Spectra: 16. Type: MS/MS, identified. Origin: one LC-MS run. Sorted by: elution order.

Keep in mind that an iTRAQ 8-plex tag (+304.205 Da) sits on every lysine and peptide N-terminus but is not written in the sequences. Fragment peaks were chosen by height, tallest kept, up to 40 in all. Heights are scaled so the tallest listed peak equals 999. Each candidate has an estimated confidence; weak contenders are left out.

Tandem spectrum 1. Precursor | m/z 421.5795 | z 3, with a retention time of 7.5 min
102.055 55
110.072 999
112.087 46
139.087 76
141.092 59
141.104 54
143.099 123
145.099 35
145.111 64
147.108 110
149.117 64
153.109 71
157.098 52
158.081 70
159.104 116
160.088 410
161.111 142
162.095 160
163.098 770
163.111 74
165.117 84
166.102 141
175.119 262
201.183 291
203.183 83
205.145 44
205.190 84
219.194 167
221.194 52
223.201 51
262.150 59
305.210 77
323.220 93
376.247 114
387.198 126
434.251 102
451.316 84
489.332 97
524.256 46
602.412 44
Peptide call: ALLHHPDR
Certainty: confident, 99%
Other possibilities: -
Modifications: only the fixed ones
Residues the ladder does not order: P6-D7
Fragment annotation:
Imm-H 110.072
Imm-R-NH3 112.087
y1 175.119
cleaved tag 305.210
b1 376.247
y3 387.198
b2 489.332
y4 524.256
b3 602.412

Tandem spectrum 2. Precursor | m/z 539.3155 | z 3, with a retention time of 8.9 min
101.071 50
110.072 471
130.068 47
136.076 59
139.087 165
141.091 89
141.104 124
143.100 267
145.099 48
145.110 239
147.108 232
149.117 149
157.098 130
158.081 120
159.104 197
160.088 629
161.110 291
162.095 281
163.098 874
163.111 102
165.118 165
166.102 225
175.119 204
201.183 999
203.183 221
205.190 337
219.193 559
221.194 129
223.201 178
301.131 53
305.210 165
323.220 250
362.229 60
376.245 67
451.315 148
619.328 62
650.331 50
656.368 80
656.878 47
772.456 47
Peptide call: GTGARPYTGK
Certainty: probable, 90%
Other possibilities: -
Modifications: only the fixed ones
Residues the ladder does not order: T2-P6, Y7-G9
Fragment annotation:
Imm-Y 136.076
cleaved tag 305.210
b1 362.229
y1 451.315
y4 772.456

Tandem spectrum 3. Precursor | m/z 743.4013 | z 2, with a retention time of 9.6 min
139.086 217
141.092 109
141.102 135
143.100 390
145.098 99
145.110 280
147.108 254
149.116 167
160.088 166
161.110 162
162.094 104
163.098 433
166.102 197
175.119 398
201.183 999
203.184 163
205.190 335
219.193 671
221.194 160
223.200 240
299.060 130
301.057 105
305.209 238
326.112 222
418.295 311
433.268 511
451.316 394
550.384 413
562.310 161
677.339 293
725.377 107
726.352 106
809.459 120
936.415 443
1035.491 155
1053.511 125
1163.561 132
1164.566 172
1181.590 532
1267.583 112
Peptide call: QEDSGDVK
Certainty: confident, 99%
Other possibilities: -
Modifications: only the fixed ones
Residues the ladder does not order: S4-D6
Fragment annotation:
cleaved tag 305.209
b1 433.268
y1 451.316
y2 550.384
b2 562.310
b3 677.339
y5 809.459
b6 936.415
b7 1035.491

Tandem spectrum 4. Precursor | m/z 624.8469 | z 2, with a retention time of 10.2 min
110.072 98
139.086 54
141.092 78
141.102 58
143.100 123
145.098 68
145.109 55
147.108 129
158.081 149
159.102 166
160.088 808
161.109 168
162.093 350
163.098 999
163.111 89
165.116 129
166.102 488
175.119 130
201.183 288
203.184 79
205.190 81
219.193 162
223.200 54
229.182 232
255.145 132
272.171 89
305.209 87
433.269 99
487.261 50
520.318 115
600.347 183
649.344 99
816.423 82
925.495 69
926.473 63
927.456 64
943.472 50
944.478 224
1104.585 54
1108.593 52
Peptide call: QTDISQPR
Certainty: probable, 90%
Other possibilities: -
Modifications: only the fixed ones
Residues the ladder does not order: T2-D3, S5-Q6
Fragment annotation:
y1 175.119
y2-NH3 255.145
y2 272.171
cleaved tag 305.209
b1 433.269
y4 487.261
y5 600.347
b3 649.344
y7 816.423

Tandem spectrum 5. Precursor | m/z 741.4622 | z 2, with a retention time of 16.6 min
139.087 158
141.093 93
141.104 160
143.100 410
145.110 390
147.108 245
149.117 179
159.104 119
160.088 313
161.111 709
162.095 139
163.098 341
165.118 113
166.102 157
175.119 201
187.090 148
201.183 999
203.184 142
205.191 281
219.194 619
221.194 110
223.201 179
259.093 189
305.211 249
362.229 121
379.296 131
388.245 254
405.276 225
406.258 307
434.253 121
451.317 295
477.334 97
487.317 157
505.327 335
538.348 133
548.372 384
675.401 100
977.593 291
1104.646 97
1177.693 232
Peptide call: TVPQTISK
Certainty: confident, 99%
Other possibilities: -
Modifications: only the fixed ones
Residues the ladder does not order: P3-I6
Fragment annotation:
cleaved tag 305.211
b1 406.258
y1 451.317
a2 477.334
b2-H2O 487.317
b2 505.327
y2 538.348
y6 977.593

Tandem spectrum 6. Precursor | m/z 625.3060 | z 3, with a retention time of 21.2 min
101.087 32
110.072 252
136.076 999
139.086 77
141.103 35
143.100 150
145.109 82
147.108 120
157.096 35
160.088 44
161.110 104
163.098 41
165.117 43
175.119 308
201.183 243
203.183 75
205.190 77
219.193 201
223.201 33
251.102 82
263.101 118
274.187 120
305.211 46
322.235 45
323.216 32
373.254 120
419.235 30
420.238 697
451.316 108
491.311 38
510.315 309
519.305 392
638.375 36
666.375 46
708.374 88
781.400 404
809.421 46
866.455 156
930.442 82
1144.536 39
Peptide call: DVFDYGTM[Oxidation]DHVVR
Certainty: confident, 99%
Other possibilities: -
Modifications: oxidation on M8
Residues the ladder does not order: G6-D9
Fragment annotation:
Imm-H 110.072
Imm-Y 136.076
y1 175.119
int(FD) 263.101
y2 274.187
cleaved tag 305.211
y3 373.254
b1 420.238
a2 491.311
y4 510.315
b2 519.305
a3 638.375
b3 666.375
y6-CH4SO 708.374
b4 781.400
y7-CH4SO 809.421
y8 930.442
y10-CH4SO 1144.536

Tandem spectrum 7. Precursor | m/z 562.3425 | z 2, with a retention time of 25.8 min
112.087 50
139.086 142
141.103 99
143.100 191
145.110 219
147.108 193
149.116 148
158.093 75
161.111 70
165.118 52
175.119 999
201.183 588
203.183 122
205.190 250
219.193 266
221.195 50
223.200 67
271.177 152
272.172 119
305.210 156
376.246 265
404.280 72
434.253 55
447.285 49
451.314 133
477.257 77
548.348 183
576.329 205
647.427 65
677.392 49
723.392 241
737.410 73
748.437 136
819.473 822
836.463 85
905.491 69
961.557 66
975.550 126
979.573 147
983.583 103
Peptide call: AAEFLIR
Certainty: confident, 99%
Other possibilities: -
Modifications: only the fixed ones
Residues the ladder does not order: none
Fragment annotation:
Imm-R-NH3 112.087
y1-NH3 158.093
y1 175.119
y2-NH3 271.177
cleaved tag 305.210
b1 376.246
b2 447.285
y4 548.348
b3 576.329
y5 677.392
b4 723.392
y6 748.437
b5 836.463

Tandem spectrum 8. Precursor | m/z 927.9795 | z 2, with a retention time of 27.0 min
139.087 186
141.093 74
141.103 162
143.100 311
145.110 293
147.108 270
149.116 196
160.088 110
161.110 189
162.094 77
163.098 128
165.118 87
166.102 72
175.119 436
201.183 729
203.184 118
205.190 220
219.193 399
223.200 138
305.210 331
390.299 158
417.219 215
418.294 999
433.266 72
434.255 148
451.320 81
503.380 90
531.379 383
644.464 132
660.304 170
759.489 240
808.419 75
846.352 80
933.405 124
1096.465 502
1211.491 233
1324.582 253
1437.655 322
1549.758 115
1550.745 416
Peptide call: LLLDYSGEGGEGGQR
Certainty: confident, 99%
Other possibilities: -
Modifications: only the fixed ones
Residues the ladder does not order: S6-E8, G9-E11, G12-Q14
Fragment annotation:
y1 175.119
cleaved tag 305.210
a1 390.299
y4 417.219
b1 418.294
a2 503.380
b2 531.379
b3 644.464
y7 660.304
b4 759.489
y10 933.405
y11 1096.465
y12 1211.491
y13 1324.582
y14 1437.655

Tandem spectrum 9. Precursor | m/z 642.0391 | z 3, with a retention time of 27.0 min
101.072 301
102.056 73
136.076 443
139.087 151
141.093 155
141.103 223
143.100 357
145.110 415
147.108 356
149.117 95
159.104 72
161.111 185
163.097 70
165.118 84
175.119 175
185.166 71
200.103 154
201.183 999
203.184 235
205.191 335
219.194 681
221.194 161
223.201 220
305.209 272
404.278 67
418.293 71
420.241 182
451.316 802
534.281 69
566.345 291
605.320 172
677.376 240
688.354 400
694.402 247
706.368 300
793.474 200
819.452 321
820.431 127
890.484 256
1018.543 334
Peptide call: DNATLAQLVQDK
Certainty: confident, 99%
Other possibilities: -
Modifications: only the fixed ones
Residues the ladder does not order: none
Fragment annotation:
Imm-Q 101.072
b1 420.241
y1 451.316
b2 534.281
y2 566.345
b3 605.320
y3-NH3 677.376
b4-H2O 688.354
y3 694.402
b4 706.368
y4 793.474
b5 819.452
b6 890.484
b7 1018.543

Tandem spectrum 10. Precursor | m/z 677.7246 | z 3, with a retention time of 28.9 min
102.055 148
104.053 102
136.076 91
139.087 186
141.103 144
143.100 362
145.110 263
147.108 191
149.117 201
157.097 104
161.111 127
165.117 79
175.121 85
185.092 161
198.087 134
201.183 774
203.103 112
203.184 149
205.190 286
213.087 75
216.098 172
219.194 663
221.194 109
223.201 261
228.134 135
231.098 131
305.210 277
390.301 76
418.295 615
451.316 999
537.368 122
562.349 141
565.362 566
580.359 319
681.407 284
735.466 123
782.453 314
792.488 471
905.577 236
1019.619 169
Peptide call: LFIGGLNTETTEK
Certainty: confident, 99%
Other possibilities: -
Modifications: only the fixed ones
Residues the ladder does not order: I3-G4, T8-E9
Fragment annotation:
Imm-E 102.055
int(TT-H2O) 185.092
int(NT-H2O) 198.087
int(TT) 203.103
int(TE-H2O) 213.087
int(NT) 216.098
int(LN) 228.134
int(TE) 231.098
cleaved tag 305.210
a1 390.301
b1 418.295
y1 451.316
a2 537.368
y2-H2O 562.349
b2 565.362
y2 580.359
y3 681.407
b4 735.466
y4 782.453
b5 792.488
b6 905.577
b7 1019.619

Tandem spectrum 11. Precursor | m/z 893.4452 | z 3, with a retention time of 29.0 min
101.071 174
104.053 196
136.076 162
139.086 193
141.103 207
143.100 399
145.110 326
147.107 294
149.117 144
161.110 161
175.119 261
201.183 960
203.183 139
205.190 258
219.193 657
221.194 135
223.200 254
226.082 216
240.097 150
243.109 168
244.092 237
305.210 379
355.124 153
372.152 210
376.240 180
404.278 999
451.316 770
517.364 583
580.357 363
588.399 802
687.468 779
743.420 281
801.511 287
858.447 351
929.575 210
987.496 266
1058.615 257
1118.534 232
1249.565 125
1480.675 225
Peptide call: VLAVNQENEQMMEDYEK
Certainty: confident, 99%
Other possibilities: -
Modifications: only the fixed ones
Residues the ladder does not order: N8-Q10
Fragment annotation:
Imm-Q 101.071
Imm-M 104.053
Imm-Y 136.076
int(EN-H2O) 226.082
int(NQ) 243.109
int(EN) 244.092
cleaved tag 305.210
int(NQE) 372.152
b1 404.278
y1 451.316
b2 517.364
y2 580.357
b3 588.399
b4 687.468
y3 743.420
b5 801.511
y4 858.447
b6 929.575
y5 987.496
b7 1058.615
y6 1118.534
y7 1249.565

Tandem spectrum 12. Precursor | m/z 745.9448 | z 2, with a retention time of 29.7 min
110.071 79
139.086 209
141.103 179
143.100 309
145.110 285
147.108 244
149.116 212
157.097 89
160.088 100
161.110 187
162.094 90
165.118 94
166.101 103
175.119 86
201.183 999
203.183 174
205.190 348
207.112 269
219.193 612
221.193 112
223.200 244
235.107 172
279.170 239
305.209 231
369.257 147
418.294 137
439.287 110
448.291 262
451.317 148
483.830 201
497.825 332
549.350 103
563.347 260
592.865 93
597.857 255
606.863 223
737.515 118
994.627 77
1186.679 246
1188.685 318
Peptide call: KGTVMSFL
Certainty: confident, 98%
Other possibilities: -
Modifications: only the fixed ones
Residues the ladder does not order: G2-V4, F7-L8
Fragment annotation:
y2 279.170
cleaved tag 305.209
b4^2 497.825
b5^2 563.347
b6-H2O^2 597.857
b6^2 606.863
b1 737.515

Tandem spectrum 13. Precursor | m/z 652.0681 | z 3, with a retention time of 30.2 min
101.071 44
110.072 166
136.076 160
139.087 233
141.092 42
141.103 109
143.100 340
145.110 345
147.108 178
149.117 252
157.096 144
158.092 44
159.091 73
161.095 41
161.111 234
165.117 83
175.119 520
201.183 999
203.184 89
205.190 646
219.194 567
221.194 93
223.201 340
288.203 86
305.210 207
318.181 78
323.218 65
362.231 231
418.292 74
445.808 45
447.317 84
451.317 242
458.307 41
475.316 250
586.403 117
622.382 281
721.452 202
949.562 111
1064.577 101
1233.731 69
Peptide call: GLFVIDDKGILR
Certainty: confident, 99%
Other possibilities: -
Modifications: only the fixed ones
Residues the ladder does not order: I5-D6, G9-I10
Fragment annotation:
y1-NH3 158.092
y1 175.119
y2 288.203
cleaved tag 305.210
b1 362.231
y5^2 445.808
a2 447.317
y4 458.307
b2 475.316
b3 622.382
b4 721.452
b6 949.562
b7 1064.577
y8 1233.731

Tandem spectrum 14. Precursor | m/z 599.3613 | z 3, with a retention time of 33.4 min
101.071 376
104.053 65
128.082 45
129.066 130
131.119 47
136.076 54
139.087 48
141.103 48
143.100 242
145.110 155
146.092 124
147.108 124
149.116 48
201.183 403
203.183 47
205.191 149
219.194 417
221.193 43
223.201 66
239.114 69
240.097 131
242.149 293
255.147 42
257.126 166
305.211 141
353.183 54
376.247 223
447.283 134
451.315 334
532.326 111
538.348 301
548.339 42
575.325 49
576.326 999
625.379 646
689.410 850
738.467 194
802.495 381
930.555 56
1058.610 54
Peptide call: AAEILQQLSSK
Certainty: confident, 99%
Other possibilities: -
Modifications: only the fixed ones
Residues the ladder does not order: none
Fragment annotation:
Imm-Q 101.071
int(LQ) 242.149
cleaved tag 305.211
b1 376.247
b2 447.283
y1 451.315
y2 538.348
b3 576.326
y3 625.379
b4 689.410
y4 738.467
b5 802.495
b6 930.555
b7 1058.610

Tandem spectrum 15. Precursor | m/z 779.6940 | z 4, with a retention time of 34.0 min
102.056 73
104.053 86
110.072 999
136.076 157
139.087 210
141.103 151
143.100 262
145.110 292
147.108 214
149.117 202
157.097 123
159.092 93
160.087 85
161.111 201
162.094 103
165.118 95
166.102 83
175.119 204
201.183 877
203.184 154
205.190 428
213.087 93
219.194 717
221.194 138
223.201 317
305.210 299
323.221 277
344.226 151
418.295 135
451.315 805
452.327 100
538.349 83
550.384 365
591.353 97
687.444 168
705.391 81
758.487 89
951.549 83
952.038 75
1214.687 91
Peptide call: SELKDLLHDELPDLMAHVK
Certainty: probable, 90%
Other possibilities: -
Modifications: only the fixed ones
Residues the ladder does not order: S1-D5, L6-L11, P12-D13, L14-M15
Fragment annotation:
Imm-E 102.056
Imm-M 104.053
Imm-H 110.072
cleaved tag 305.210
y3^2 344.226
y1 451.315
y2 550.384
b5^2 591.353
y3 687.444
b13^3 705.391
y4 758.487
b11^2 951.549
y8 1214.687

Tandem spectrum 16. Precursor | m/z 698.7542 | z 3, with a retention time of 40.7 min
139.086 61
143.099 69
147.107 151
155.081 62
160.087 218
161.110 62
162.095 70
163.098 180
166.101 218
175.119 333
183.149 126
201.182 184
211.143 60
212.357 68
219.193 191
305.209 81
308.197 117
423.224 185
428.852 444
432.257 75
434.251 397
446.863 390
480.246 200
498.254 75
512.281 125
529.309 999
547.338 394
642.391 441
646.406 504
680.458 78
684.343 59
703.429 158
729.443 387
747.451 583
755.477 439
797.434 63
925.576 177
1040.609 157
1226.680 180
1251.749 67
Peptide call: ELVTPPLDGLILPGVTR
Certainty: confident, 99%
Other possibilities: -
Modifications: only the fixed ones
Residues the ladder does not order: P5-L7, G14-T16
Fragment annotation:
int(PG) 155.081
y1 175.119
int(PL-CO) 183.149
int(PL) 211.143
cleaved tag 305.209
int(PPL) 308.197
int(PPLD) 423.224
y4 432.257
b1 434.251
int(PPLDG) 480.246
y5-NH3 512.281
y5 529.309
b2 547.338
y6 642.391
b3 646.406
b4-H2O 729.443
b4 747.451
y7 755.477
y9 925.576
y10 1040.609
b9 1226.680

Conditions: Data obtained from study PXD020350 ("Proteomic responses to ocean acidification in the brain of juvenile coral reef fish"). Origin (species): Acanthochromis polyacanthus. Experimental condition: material: whole brain; time: juvenile, 5 weeks old; extract: protein, tryptic peptides, SCX fractionated; mixed channels: control and elevated CO2 (short-term, long-term, inter-generational) for sensitive and tolerant parental phenotypes. The proteins underwent trypsin digestion. The data come from Q Exactive HF.